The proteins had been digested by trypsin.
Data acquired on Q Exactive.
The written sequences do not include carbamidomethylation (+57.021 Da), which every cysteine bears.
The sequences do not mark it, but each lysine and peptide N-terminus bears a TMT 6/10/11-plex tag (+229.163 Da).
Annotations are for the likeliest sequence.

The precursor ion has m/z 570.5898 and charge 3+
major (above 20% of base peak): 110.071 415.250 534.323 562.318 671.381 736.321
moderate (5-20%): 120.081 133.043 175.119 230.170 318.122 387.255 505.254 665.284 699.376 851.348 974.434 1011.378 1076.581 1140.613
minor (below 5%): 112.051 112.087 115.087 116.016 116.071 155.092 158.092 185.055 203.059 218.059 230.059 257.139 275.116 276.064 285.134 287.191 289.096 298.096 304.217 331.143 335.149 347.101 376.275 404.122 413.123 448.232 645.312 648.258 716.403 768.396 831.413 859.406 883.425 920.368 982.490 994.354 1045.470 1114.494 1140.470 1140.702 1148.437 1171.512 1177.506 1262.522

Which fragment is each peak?
immonium H: 110.07
immonium R-NH3: 112.09
immonium F: 120.08
immonium C(cam): 133.04
y1-NH3: 158.09
y1: 175.12
int. CG: 218.06
cleaved tag: 230.17
int. FH-CO: 257.14
int. CD: 276.06
int. FH: 285.13
b1: 287.19
int. ACG: 289.10
int. HC: 298.10
y2-NH3: 318.12
int. CGI: 331.14
y2: 335.15
int. CDA: 347.10
a2: 387.26
int. DACG: 404.12
int. HCD: 413.12
b2: 415.25
y3: 448.23
y4: 505.25
a3: 534.32
b3: 562.32
y10(2+): 648.26
y5: 665.28
a4: 671.38
b4: 699.38
y6: 736.32
a5: 831.41
y7: 851.35
b5: 859.41
b6: 974.43
y8-NH3: 994.35
y8: 1011.38
b7: 1045.47
y9: 1148.44
b9: 1262.52

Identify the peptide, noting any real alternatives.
{"GQFHCDACGICR": "confident"}

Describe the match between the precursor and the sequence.
Error in ppm: +2.4 (calculated m/z 570.5884).

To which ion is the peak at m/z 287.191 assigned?
You are looking at b1 at m/z 287.191, which corresponds to the first residue (G), charge 1+.

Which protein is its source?
RING finger and CHY zinc finger domain-containing protein 1 (NEMVEDRAFT_v1g237629, A7T0F1), residues 86 to 97.

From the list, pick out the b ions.
b1, b2, b3, b4, b5, b6, b7 and b9.